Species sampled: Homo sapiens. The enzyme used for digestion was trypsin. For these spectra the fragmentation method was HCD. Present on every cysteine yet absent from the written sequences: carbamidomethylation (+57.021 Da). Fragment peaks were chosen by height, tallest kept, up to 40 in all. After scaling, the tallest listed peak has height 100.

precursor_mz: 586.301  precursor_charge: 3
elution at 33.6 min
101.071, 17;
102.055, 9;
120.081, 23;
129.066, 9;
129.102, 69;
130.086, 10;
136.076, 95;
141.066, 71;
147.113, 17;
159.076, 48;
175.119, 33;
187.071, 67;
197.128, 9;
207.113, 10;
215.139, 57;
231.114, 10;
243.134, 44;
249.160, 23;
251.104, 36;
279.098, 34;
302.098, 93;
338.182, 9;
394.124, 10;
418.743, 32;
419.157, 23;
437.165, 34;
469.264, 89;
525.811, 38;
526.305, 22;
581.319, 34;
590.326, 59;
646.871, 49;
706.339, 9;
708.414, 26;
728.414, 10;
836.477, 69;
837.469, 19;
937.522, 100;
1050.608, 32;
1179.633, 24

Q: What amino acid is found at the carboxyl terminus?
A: The residue is arginine (R).

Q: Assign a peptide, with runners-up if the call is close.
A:
  ADDYIEITGAGGKKYR (confident)

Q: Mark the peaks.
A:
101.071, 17 [internal GA-CO];
102.055, 9 [imm E];
120.081, 23 [unassigned];
129.066, 9 [internal GA];
129.102, 69 [unassigned];
130.086, 10 [unassigned];
136.076, 95 [imm Y];
141.066, 71 [unassigned];
147.113, 17 [unassigned];
159.076, 48 [a2+];
175.119, 33 [y1+];
187.071, 67 [b2+];
197.128, 9 [internal IT-H2O];
207.113, 10 [unassigned];
215.139, 57 [internal IT];
231.114, 10 [unassigned];
243.134, 44 [internal IE];
249.160, 23 [unassigned];
251.104, 36 [internal DY-CO];
279.098, 34 [internal DY];
302.098, 93 [b3+];
338.182, 9 [y2+];
394.124, 10 [internal DDY];
418.743, 32 [y8++];
419.157, 23 [unassigned];
437.165, 34 [unassigned];
469.264, 89 [y9++];
525.811, 38 [y10++];
526.305, 22 [unassigned];
581.319, 34 [y11-H2O++];
590.326, 59 [y11++];
646.871, 49 [y12++];
706.339, 9 [unassigned];
708.414, 26 [y6+];
728.414, 10 [y13++];
836.477, 69 [y8+];
837.469, 19 [unassigned];
937.522, 100 [y9+];
1050.608, 32 [y10+];
1179.633, 24 [y11+]

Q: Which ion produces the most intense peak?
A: Peak at m/z 937.522, assigned y9+: the last 9 residues (TGAGGKKYR), charge 1+.